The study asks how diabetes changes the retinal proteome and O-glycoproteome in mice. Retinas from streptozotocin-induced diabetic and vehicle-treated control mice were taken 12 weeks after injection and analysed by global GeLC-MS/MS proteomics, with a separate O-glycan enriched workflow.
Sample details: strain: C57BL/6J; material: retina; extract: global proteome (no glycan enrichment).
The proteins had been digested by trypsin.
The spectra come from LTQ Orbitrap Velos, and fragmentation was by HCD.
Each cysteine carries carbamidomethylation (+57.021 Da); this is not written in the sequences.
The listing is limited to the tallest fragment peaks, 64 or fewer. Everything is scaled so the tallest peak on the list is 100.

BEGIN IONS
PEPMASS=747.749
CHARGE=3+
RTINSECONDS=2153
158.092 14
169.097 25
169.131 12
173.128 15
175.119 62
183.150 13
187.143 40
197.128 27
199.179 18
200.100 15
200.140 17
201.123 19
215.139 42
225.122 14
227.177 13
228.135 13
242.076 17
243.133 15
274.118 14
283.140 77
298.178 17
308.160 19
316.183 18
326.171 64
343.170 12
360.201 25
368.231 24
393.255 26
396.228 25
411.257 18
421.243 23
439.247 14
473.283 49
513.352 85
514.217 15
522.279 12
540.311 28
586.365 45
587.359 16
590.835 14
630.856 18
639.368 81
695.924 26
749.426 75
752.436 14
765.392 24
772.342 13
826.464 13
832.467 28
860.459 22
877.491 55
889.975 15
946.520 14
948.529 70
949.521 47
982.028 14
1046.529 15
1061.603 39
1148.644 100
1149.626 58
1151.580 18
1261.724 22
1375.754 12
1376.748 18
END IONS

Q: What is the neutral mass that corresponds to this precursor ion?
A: It is 2240.225 Da, since (m/z − 1.00728) × 3 gives that value.

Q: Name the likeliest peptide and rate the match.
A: (pyro)-QITITGTPANISLAQYLINAR (near certain, 99%)

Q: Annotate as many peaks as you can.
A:
158.09	y1-NH3
169.10	int PA
173.13	int IS-CO
175.12	y1
187.14	int IT-CO
197.13	a2
199.18	int LI-CO
200.14	int NI-CO
201.12	int IS
215.14	int IT
225.12	b2
227.18	int LI
228.14	int NI
283.14	int PAN
298.18	a3
308.16	b3-H2O
326.17	b3
343.17	y3-NH3
360.20	y3
411.26	a4
421.24	b4-H2O
439.25	b4
473.28	y4
540.31	b5
586.37	y5
749.43	y6
860.46	y7-NH3
877.49	y7
948.53	y8
949.52	y18-H2O²⁺
1061.60	y9
1148.64	y10
1261.72	y11
1375.75	y12
1376.75	y12+i

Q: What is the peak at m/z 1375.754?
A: The m/z 1375.754 peak is y12, meaning the last 12 residues (NISLAQYLINAR), charge 1+.